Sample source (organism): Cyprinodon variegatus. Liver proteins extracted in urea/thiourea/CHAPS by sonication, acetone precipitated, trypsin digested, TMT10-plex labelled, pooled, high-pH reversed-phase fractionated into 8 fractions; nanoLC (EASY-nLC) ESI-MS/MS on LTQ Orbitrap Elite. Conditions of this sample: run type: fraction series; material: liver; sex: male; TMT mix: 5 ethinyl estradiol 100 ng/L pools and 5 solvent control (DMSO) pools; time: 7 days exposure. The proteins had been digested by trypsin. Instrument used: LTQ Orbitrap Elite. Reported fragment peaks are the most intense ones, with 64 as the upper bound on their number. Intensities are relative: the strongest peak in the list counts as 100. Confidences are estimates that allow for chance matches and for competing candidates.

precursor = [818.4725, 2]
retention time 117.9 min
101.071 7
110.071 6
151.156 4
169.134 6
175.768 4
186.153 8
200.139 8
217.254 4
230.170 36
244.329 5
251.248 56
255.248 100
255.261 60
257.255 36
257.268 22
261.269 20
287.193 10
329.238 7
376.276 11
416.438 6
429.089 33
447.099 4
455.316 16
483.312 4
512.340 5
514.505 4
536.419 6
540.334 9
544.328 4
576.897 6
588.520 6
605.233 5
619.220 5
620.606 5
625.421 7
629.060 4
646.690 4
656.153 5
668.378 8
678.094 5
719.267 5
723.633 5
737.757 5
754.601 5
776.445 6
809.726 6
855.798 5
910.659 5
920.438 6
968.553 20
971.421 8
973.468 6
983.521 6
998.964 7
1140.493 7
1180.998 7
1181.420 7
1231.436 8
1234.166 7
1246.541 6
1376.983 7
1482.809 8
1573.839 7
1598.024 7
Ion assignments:
230.17 → whole tag
287.19 → b1
376.28 → y1
455.32 → a3
483.31 → b3
512.34 → a4
540.33 → b4
668.38 → y3
968.55 → b8
983.52 → y6
Candidate sequences:
1. (tmt)-GPVGLSIDYEK(tmt) - 90%
Modifications: a TMT 6/10/11-plex tag on the N-terminus and a TMT 6/10/11-plex tag on K11; Matched intensity: 17%; Cleavages seen: 6 of 10; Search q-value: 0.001; Protein: Low density lipoprotein receptor-related protein 1Ab (A0A3Q2CY79); Measured neutral mass: 1634.930 Da; Order not fixed by the main ion series: P2-V3, S6-D8, Y9-E10